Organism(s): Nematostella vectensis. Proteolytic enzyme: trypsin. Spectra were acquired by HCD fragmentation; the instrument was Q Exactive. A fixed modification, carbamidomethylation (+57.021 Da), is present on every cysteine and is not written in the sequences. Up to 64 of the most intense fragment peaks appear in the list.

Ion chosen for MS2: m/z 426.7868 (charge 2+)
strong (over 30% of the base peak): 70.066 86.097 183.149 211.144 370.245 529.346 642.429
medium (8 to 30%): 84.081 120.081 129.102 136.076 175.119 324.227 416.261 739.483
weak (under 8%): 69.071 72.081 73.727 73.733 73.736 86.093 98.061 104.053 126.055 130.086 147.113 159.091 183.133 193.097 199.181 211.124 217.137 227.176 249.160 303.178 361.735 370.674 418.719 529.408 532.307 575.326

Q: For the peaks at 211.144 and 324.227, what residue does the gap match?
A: Measured gap 113.083 versus residue mass 113.084: a match to leucine or isoleucine (L/I).

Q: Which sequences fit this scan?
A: IPLLLQR (confident, 99%)

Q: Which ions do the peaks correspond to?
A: 175.119 = y1 | 303.178 = y2 | 416.261 = y3 | 529.346 = y4 | 642.429 = y5 | 739.483 = y6 | 370.245 = y6(2+) | 211.144 = b2 | 324.227 = b3 | 361.735 = y6-NH3(2+) | 183.149 = a2 | 199.181 = internal-LL-CO | 227.176 = internal-LL | 70.066 = Imm-P | 86.097 = Imm-L/I

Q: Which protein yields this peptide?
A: Long-chain-fatty-acid--CoA ligase (NEMVEDRAFT_v1g239941, A7RQC0), residues 194 to 200.